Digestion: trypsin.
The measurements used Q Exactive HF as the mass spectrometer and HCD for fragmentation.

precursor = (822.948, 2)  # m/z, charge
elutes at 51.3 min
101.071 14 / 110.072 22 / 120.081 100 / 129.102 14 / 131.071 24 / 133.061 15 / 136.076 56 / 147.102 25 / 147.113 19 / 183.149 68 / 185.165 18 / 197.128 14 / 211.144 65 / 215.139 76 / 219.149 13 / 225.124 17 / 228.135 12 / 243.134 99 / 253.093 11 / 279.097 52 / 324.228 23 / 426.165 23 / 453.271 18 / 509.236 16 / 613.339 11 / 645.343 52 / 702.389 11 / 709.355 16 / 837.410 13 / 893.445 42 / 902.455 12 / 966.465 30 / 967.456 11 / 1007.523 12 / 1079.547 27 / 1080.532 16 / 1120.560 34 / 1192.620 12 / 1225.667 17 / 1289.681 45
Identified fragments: 147.11 y1 +K, 509.24 y4 +QM(+15.99)S, 709.36 y6 +TV, 837.41 y7 +Q, 966.47 y8 +E, 1079.55 y9 +L, 1192.62 y10 +L, 1289.68 y11 +P, 645.34 y11++, 243.13 b2 +EL, 453.27 b4 +LP, 129.10 y1-H2O, 902.46 y8-CH4SO, 613.34 y11-CH4SO++, 225.12 b2-H2O, 215.14 a2, 324.23 int(LLP), 101.07 immonium Q
Peptide: ELLPLLEQTVQM(+15.99)SK, secure
Formula: C72H125N17O24S
Calculated mass: 1643.8804 Da
Matched intensity: 44%
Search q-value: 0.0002
Stretches of unproven order: E1-L2, T9-V10, Q11-S13